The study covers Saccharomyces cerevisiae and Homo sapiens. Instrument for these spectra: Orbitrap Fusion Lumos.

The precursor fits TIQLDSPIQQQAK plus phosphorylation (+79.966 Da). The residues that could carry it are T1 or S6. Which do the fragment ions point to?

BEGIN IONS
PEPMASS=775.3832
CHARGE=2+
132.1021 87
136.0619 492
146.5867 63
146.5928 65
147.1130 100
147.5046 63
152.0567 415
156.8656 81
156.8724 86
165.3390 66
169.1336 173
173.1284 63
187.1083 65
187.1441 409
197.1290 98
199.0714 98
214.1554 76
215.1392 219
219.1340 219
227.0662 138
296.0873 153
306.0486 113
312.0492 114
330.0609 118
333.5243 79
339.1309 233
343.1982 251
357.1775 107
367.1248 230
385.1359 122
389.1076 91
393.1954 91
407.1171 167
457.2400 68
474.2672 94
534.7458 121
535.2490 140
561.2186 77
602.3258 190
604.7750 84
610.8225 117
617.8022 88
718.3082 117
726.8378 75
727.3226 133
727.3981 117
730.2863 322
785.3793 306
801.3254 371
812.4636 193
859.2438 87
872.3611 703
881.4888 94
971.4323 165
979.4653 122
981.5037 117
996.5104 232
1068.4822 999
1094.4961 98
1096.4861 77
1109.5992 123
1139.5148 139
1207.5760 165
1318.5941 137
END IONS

The site that agrees with b2 at 215.1392, b3 at 343.1982 and y10 at 1207.5760 is S6 and not T1. The modification resides on S6; written in full, TIQLDS[Phospho]PIQQQAK.

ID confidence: 0.99
Annotation: y1 (147.1130), y4 (474.2672), y5 (602.3258), y7 (812.4636), y8 (979.4653), y9 (1094.4961), y10 (1207.5760), b2 (215.1392), b3 (343.1982), y4-17 (457.2400), y8-98 (881.4888), y9-98 (996.5104), y10-98 (1109.5992), y11-17 (1318.5941), b2-18 (197.1290), a2 (187.1441), internal QLD (357.1775)